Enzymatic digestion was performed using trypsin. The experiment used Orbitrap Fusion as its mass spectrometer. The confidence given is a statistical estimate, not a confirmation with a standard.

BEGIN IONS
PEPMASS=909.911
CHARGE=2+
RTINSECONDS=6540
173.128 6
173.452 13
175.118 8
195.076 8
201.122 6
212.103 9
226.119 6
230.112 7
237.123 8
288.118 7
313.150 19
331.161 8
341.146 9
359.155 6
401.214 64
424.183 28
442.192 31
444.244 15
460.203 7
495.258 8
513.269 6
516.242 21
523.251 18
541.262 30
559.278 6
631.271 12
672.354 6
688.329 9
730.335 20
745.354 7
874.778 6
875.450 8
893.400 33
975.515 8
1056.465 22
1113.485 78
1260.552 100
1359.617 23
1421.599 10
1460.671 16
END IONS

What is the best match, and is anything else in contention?
ETGATVFGYYVDDPER
Confidence: 99%
Other candidates: none

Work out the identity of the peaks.
1260.552 -> y10; 1113.485 -> y9; 401.214 -> y3; 893.400 -> y7; 442.192 -> b5-18; 541.262 -> b6-18; 1359.617 -> y11; 1056.465 -> y8; 516.242 -> y4; 730.335 -> y6; 1460.671 -> y12; 631.271 -> y5; 212.103 -> internal TGA-18; 341.146 -> b4-18; 688.329 -> b7-18; 175.118 -> y1; 331.161 -> a4; 460.203 -> b5; 745.354 -> b8-18; 288.118 -> b3; 230.112 -> internal TGA; 559.278 -> b6; 173.128 -> internal TV-28; 201.122 -> internal TV; 359.155 -> b4

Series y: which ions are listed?
y1, y3, y4, y5, y6, y7, y8, y9, y10, y11 and y12.

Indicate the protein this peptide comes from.
Glucose-1-phosphate thymidylyltransferase (ABID13_002970, A0ABV2FZ60, Enterocloster citroniae), residues 127 to 142 (not unique: other genes encoding it, 2).